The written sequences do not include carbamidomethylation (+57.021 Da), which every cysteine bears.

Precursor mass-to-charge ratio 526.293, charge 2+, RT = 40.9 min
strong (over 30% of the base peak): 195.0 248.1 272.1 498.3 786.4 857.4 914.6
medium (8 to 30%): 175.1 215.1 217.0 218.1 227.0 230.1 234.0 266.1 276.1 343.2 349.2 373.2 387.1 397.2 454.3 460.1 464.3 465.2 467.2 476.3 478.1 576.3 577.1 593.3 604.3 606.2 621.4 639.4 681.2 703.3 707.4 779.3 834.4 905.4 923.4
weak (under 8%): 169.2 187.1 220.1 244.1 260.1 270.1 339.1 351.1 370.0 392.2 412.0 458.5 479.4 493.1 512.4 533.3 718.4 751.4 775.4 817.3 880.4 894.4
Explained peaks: 218.1 -> y2 +AK | 349.2 -> y3 +M | 576.3 -> y5 +VQ | 786.4 -> y7 +PI | 857.4 -> y8 +A | 914.6 -> y9 +G | 195.0 -> b2 +HG | 266.1 -> b3 +A | 476.3 -> b5 +PI | 703.3 -> b7 +VQ | 834.4 -> b8 +M | 905.4 -> b9 +A | 248.1 -> b3-H2O | 817.3 -> b8-NH3
Proposed peptide: HGAPIVQMAK [secure]
Modifications: none; Molecular formula: C46H78N14O12S; Calculated mass: 1050.5644 Da; Bond coverage: 7 of 9; Measured neutral mass: 1050.571 Da; Order taken from the database: P4-I5, V6-Q7

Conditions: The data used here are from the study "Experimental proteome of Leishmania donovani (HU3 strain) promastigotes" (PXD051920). Origin (species): Leishmania donovani. The peptides come from proteins digested with trypsin. Mass spectrometer: LTQ Orbitrap Velos. Fragment masses are of low resolution, good to about 0.5 m/z.